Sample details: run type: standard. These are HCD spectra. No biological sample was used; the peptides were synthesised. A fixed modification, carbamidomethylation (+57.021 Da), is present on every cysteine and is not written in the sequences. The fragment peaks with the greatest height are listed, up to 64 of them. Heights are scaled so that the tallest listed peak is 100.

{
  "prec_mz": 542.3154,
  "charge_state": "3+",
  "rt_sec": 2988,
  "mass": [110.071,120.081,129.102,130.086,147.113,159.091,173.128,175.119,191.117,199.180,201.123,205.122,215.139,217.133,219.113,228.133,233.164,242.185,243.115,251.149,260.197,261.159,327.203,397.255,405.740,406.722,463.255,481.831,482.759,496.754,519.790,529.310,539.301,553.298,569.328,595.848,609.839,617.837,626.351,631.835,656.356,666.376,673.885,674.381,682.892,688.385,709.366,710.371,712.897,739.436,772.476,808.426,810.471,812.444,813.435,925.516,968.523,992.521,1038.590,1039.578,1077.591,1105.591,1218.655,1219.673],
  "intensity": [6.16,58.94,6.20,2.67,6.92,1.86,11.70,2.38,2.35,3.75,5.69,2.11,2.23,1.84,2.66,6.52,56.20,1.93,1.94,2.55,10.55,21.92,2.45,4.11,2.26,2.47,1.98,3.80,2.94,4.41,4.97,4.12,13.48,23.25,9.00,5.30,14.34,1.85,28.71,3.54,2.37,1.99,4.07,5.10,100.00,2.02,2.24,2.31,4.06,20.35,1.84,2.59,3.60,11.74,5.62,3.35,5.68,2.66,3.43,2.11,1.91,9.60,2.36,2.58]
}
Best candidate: FLLNVLDRAWHIK (0.99)
Theoretical neutral mass: 1623.9249 Da
Precursor error: -0.3 ppm
Bond coverage: 10 of 12
Residues whose order the peaks leave open: R8-W10
Fragment assignments: 110.071: H immonium; 120.081: F immonium; 129.102: y1-H2O; 130.086: y1-NH3; 147.113: y1; 159.091: W immonium; 228.133: LN internal; 233.164: a2; 242.185: y2-H2O; 251.149: HI internal; 260.197: y2; 261.159: b2; 327.203: LNV internal; 397.255: y3; 405.740: y6^2; 463.255: y7^2; 519.790: y8^2; 569.328: y9^2; 617.837: y10-NH3^2; 626.351: y10^2; 673.885: y11-H2O^2; 674.381: y11-H2O^2 13C; 682.892: y11^2; 739.436: y12^2; 810.471: y6; 1038.590: y8